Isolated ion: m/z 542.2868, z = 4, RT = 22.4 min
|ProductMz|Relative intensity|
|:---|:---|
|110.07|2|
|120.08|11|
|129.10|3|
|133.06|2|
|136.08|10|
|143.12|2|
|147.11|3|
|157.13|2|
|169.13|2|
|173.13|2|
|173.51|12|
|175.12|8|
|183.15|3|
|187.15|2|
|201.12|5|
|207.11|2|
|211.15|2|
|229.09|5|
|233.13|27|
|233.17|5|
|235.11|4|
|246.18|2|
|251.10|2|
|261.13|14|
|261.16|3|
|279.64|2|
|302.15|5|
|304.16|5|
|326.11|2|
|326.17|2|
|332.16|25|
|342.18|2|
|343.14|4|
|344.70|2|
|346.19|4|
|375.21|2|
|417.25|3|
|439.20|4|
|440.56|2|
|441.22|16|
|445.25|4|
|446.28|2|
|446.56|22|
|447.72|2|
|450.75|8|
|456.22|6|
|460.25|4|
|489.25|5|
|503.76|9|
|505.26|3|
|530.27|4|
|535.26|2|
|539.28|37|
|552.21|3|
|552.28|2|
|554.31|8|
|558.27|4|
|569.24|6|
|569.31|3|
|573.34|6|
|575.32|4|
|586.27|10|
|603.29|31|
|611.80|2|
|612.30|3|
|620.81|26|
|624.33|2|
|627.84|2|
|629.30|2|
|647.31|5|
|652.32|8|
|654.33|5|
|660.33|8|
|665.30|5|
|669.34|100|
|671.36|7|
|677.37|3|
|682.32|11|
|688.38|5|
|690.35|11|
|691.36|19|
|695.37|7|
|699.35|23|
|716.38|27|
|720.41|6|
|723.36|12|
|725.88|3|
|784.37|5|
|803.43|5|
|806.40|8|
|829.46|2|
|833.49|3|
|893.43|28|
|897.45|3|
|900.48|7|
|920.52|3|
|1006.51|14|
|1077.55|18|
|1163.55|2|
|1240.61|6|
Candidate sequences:
#1 FLNNNLIPYALSDHIHER (0.99)
Mods: none; Elemental formula: C98H148N28O28; Calculated monoisotopic mass: 2165.1018 Da; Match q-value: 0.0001; Protein: Protein ARG5,6, mitochondrial (ARG5,6, Q01217); Location: 718-735; Protein's organism: Saccharomyces cerevisiae; Measured neutral mass: 2165.118 Da; Order not fixed by the main ion series: F1-L2
Annotation:
110.07  imm(H)
120.08  imm(F)
136.08  imm(Y)
173.13  internal-LS-28
175.12  y1
183.15  internal-IP-28
201.12  internal-LS
207.11  internal-YA-28
211.15  internal-IP
229.09  internal-NN
233.13  internal-PY-28
233.17  a2
235.11  internal-YA
261.13  internal-PY
261.16  b2
304.16  y2
332.16  internal-PYA
342.18  internal-LNN
343.14  internal-NNN
346.19  y5^2+
375.21  b3
441.22  y3
445.25  internal-IPYA
446.56  y11^3+
456.22  internal-LNNN
489.25  b4
503.76  y8^2+
530.27  y9-18^2+
539.28  y9^2+
554.31  y4
586.27  b5-17
603.29  b5
611.80  y10-18^2+
612.30  y10-17^2+
620.81  y10^2+
647.31  internal-PYALSD
660.33  y11-18^2+
669.34  y11^2+
688.38  a6
691.36  y5
699.35  b6-17
716.38  b6
725.88  y12^2+
806.40  y6
829.46  b7
893.43  y7
1006.51  y8
1077.55  y9
1240.61  y10

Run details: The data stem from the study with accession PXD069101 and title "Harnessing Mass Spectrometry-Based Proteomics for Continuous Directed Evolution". organism=Saccharomyces cerevisiae. The peptides come from proteins digested with trypsin. Fragmentation | HCD.